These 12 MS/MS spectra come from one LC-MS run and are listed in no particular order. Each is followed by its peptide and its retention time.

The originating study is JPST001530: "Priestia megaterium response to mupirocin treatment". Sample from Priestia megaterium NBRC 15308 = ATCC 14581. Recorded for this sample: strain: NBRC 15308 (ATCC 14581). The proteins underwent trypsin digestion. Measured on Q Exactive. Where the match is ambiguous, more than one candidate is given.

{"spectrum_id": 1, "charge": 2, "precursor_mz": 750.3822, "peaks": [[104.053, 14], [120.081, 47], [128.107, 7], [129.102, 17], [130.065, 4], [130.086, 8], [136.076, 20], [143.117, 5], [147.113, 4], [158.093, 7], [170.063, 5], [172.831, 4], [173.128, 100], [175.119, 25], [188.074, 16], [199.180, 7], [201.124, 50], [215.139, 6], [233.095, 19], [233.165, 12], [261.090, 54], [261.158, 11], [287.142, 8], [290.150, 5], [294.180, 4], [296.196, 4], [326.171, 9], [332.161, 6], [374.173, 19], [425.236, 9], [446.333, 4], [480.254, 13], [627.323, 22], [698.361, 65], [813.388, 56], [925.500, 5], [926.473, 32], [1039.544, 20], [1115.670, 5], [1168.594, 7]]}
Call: TVMELIDAFAYAR - 0.99
Explained peaks: 173.128 a2 | 698.361 y6 | 813.388 y7 | 261.090 ME internal | 201.124 b2 | 120.081 F immonium | 926.473 y8 | 175.119 y1 | 627.323 y5 | 1039.544 y9 | 136.076 Y immonium | 374.173 MEL internal | 233.095 ME-CO internal | 104.053 M immonium | 480.254 y4 | 158.093 y1-NH3 | 1168.594 y10 | 332.161 b3 | 290.150 AFA internal
Eluted at 105.3 min

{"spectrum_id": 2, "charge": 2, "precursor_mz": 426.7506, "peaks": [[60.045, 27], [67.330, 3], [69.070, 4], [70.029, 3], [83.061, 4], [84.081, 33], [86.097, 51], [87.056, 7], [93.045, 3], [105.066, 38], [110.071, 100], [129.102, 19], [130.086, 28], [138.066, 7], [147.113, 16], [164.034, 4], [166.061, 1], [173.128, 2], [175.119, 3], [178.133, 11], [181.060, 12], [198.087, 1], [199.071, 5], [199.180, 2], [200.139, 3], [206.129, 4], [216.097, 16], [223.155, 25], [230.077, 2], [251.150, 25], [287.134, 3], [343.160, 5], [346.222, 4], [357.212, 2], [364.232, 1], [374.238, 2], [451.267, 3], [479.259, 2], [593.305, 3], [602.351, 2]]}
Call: HLLDNIK - 0.99
Explained peaks: 110.071 H immonium | 86.097 L/I immonium | 84.081 K-NH3 immonium | 130.086 y1-NH3 | 223.155 a2 | 251.150 b2 | 129.102 y1-H2O | 147.113 y1 | 87.056 N immonium | 343.160 LDN internal | 346.222 b3-H2O | 451.267 a4 | 593.305 b5 | 479.259 b4 | 374.238 y3 | 602.351 y5 | 230.077 DN internal | 357.212 y3-NH3 | 364.232 b3
Eluted at 23.4 min

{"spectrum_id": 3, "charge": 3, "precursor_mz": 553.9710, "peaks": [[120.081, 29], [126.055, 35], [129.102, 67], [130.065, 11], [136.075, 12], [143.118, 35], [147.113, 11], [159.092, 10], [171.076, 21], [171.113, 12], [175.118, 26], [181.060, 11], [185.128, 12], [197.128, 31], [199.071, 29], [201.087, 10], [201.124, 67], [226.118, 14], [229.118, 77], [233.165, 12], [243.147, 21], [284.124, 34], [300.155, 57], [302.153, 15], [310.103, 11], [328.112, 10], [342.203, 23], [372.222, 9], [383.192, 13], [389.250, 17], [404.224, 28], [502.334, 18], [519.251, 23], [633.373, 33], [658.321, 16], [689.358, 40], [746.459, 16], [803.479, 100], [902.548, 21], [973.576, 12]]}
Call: ESEIDLAVGIMLNKK - 0.99
Explained peaks: 803.479 y7 | 129.102 y1-H2O | 300.155 DLA internal | 633.373 y5 | 199.071 b2-H2O | 342.203 IDL internal | 902.548 y8 | 502.334 y4 | 389.250 y3 | 746.459 y6 | 302.153 GIM internal | 973.576 y9 | 147.113 y1 | 328.112 b3-H2O | 372.222 y3-NH3
Another precursor seems to contribute: QFPADVIAEGIDQTR, charge 3, m/z 553.95; its peaks: 175.118 y1 | 404.224 y3 | 519.251 y4 | 658.321 b6 | 689.358 y6
Eluted at 94.7 min

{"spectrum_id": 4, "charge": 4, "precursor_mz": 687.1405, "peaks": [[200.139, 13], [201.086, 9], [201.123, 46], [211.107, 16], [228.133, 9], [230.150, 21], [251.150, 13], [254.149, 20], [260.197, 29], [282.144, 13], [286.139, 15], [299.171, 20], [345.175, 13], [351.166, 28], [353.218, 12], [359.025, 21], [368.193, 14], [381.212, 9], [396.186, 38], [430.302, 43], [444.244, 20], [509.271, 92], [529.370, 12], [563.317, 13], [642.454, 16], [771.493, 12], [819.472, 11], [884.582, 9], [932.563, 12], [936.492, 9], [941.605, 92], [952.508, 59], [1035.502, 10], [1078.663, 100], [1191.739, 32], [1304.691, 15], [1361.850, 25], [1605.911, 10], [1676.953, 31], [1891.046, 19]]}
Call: EVANLVTKDVAEDGILHGLELVGLLK - 0.99
Explained peaks: 1078.663 y10 | 509.271 b5-H2O | 941.605 y9 | 952.508 b9-H2O | 201.123 a2 | 430.302 y4 | 396.186 b4-H2O | 1191.739 y11 | 1676.953 y16 | 260.197 y2 | 1361.850 y13 | 230.150 TK internal | 444.244 VTKD internal | 299.171 ANL internal | 1891.046 y18 | 211.107 b2-H2O | 642.454 y6 | 286.139 DVA internal | 251.150 LH internal | 345.175 TKD internal | 200.139 NL-CO internal | 282.144 b3-H2O | 529.370 y5 | 771.493 y7 | 1605.911 y15 | 884.582 y8 | 201.086 AE internal | 228.133 NL internal
Eluted at 104.5 min

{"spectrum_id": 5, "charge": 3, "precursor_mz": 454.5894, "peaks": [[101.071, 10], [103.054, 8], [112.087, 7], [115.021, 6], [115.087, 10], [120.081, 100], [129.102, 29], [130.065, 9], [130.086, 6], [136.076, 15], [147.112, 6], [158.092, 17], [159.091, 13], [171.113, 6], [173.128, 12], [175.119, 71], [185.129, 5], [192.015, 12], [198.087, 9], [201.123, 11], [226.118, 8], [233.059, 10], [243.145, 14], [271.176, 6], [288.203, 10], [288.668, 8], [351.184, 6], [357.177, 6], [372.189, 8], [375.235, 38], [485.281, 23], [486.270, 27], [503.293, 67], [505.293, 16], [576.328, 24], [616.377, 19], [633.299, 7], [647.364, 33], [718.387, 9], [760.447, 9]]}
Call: FNKQDLIQSIR - 0.99
Explained peaks: 120.081 F immonium | 175.119 y1 | 503.293 y4 | 375.235 y3 | 486.270 y4-NH3 | 485.281 y4-H2O | 616.377 y5 | 158.092 y1-NH3 | 243.145 y4-H2O²⁺ | 173.128 SI-CO internal | 201.123 SI internal | 288.203 y2 | 101.071 Q immonium | 372.189 KQD internal | 112.087 R-NH3 immonium | 633.299 b5 | 271.176 y2-NH3 | 357.177 QDL internal
Eluted at 44.5 min

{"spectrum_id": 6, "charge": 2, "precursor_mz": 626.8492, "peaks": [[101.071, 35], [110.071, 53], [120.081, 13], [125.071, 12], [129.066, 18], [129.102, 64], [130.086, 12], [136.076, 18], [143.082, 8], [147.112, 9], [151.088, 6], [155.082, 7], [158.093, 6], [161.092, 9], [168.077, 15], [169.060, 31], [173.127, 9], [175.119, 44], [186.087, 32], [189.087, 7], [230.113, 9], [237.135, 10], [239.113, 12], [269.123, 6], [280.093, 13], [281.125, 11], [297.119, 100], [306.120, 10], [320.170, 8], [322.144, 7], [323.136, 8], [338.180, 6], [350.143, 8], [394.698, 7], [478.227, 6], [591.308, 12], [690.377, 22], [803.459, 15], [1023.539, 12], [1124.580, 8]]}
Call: KTGYIVITSDR - 0.99
Explained peaks: 175.119 y1 | 690.377 y6 | 136.076 Y immonium | 803.459 y7 | 591.308 y5 | 1023.539 y9 | 478.227 y4 | 158.093 y1-NH3
Eluted at 25.6 min

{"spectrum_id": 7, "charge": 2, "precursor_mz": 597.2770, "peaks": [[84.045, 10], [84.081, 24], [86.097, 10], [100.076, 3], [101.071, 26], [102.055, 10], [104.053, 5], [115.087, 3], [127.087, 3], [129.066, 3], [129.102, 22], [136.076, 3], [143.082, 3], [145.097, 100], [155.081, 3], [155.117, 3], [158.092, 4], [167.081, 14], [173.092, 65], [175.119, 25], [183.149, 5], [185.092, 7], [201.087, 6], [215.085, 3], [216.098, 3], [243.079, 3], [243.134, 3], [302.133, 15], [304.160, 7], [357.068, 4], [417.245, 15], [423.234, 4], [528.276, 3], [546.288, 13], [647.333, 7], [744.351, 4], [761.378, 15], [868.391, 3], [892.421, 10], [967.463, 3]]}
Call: TAEMNTELER - 0.99
Explained peaks: 145.097 a2 | 173.092 b2 | 175.119 y1 | 417.245 y3 | 302.133 b3 | 761.378 y6 | 546.288 y4 | 102.055 E immonium | 86.097 L/I immonium | 892.421 y7 | 84.045 E-H2O immonium | 647.333 y5 | 304.160 y2 | 201.087 AE internal | 104.053 M immonium | 744.351 y6-NH3 | 158.092 y1-NH3 | 216.098 NT internal | 243.134 EL internal | 528.276 y4-H2O | 155.081 b2-H2O
Eluted at 24.0 min

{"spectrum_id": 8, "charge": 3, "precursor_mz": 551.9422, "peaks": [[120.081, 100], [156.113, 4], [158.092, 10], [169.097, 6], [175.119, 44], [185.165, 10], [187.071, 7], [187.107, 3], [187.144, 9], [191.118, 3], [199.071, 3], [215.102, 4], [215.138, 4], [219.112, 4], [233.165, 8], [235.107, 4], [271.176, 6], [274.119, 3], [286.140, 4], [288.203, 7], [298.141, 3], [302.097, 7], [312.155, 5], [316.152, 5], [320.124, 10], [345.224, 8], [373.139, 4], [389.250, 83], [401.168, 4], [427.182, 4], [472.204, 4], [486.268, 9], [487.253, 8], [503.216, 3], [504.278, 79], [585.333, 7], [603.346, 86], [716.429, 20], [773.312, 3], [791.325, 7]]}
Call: VGEDAFGDFLVDTLR - 0.99
Explained peaks: 120.081 F immonium | 603.346 y5 | 389.250 y3 | 504.278 y4 | 175.119 y1 | 716.429 y6 | 320.124 FGD internal | 158.092 y1-NH3 | 486.268 y4-H2O | 187.144 TL-CO internal | 487.253 y4-NH3 | 288.203 y2 | 791.325 b8 | 302.097 GED internal | 585.333 y5-H2O | 187.071 GE internal | 271.176 y2-NH3 | 316.152 VDT internal | 286.140 b3 | 401.168 b4 | 215.138 TL internal | 215.102 VD internal | 472.204 b5 | 219.112 AF internal | 773.312 b8-H2O | 191.118 AF-CO internal | 187.107 VD-CO internal | 298.141 VDT-H2O internal
Eluted at 103.5 min

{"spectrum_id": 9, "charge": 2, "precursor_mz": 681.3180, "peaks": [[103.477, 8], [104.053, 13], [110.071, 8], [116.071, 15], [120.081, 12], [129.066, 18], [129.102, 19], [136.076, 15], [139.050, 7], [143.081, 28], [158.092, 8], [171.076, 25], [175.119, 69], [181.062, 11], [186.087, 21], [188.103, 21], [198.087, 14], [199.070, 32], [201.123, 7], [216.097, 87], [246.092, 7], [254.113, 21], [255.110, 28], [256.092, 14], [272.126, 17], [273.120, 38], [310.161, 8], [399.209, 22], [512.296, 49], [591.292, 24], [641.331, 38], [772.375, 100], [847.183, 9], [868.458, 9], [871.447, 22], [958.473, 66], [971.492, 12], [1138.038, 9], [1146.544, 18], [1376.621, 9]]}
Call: NTGMSVMELSHR - 0.99
Explained peaks: 772.375 y6 | 216.097 b2 | 175.119 y1 | 958.473 y8 | 512.296 y4 | 273.120 b3 | 641.331 y5 | 199.070 b2-NH3 | 255.110 b3-H2O | 871.447 y7 | 399.209 y3 | 188.103 a2 | 1146.544 y10 | 256.092 b3-NH3 | 198.087 b2-H2O | 104.053 M immonium | 158.092 y1-NH3 | 110.071 H immonium | 201.123 LS internal
Eluted at 34.1 min

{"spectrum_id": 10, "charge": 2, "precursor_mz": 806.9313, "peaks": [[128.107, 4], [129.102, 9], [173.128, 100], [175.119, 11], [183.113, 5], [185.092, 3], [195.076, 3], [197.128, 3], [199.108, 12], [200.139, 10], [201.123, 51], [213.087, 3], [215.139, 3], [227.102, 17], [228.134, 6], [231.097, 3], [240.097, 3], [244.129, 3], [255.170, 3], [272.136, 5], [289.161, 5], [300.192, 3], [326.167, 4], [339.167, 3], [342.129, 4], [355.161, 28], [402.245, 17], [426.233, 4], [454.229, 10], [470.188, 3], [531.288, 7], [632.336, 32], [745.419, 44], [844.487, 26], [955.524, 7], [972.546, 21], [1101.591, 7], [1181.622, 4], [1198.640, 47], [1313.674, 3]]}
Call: SLVDPEQVITELNR - 0.99
Explained peaks: 173.128 a2 | 201.123 b2 | 1198.640 y10 | 745.419 y6 | 632.336 y5 | 355.161 PEQ internal | 844.487 y7 | 972.546 y8 | 227.102 PE internal | 402.245 y3 | 199.108 PE-CO internal | 175.119 y1 | 454.229 PEQV internal | 200.139 QV-CO internal | 955.524 y8-NH3 | 531.288 y4 | 1101.591 y9 | 228.134 QV internal | 289.161 y2 | 183.113 b2-H2O | 272.136 y2-NH3 | 1181.622 y10-NH3 | 342.129 DPE internal | 231.097 TE internal | 213.087 DP internal | 1313.674 y11 | 185.092 DP-CO internal | 470.188 DPEQ internal | 300.192 b3 | 215.139 IT internal | 197.128 IT-H2O internal
Eluted at 97.1 min

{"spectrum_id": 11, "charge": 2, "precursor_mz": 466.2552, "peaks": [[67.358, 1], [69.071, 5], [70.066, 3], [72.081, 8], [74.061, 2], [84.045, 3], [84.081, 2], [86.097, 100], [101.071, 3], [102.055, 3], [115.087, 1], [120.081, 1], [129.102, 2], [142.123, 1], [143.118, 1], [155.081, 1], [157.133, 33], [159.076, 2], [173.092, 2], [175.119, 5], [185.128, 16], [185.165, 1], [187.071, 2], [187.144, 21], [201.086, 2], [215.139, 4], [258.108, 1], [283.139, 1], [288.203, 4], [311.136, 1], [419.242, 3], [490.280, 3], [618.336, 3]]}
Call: IAEGAAMLR - 0.99
Explained peaks: 86.097 L/I immonium | 157.133 a2 | 185.128 b2 | 175.119 y1 | 288.203 y2 | 618.336 y6 | 84.045 E-H2O immonium | 419.242 y3 | 490.280 y4 | 102.055 E immonium | 201.086 AE internal | 173.092 AE-CO internal | 187.071 EG internal | 159.076 EG-CO internal | 258.108 AEG internal
Eluted at 29.8 min

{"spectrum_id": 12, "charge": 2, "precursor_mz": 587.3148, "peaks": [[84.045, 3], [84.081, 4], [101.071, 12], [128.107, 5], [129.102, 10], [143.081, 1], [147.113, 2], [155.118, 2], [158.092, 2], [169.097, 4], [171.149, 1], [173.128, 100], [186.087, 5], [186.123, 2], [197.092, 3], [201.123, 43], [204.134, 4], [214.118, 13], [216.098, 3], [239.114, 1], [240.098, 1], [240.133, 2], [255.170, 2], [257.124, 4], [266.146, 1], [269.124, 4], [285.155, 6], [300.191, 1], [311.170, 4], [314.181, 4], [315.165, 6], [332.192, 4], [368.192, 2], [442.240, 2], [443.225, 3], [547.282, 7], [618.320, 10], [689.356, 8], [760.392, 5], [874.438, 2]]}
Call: TVVNAAASQQGK - 0.99
Explained peaks: 173.128 a2 | 201.123 b2 | 214.118 VN internal | 101.071 Q immonium | 129.102 y1-H2O | 618.320 y6 | 689.356 y7 | 547.282 y5 | 285.155 VNA internal | 315.165 y3-NH3 | 186.087 NA internal | 760.392 y8 | 84.081 K-NH3 immonium | 314.181 y3-H2O | 204.134 y2 | 257.124 QQ internal | 332.192 y3 | 443.225 y4-NH3 | 84.045 Q-NH3 immonium | 216.098 SQ internal | 874.438 y9 | 186.123 y2-H2O | 158.092 NA-CO internal | 147.113 y1 | 442.240 y4-H2O | 300.191 b3 | 143.081 AA internal
Eluted at 14.9 min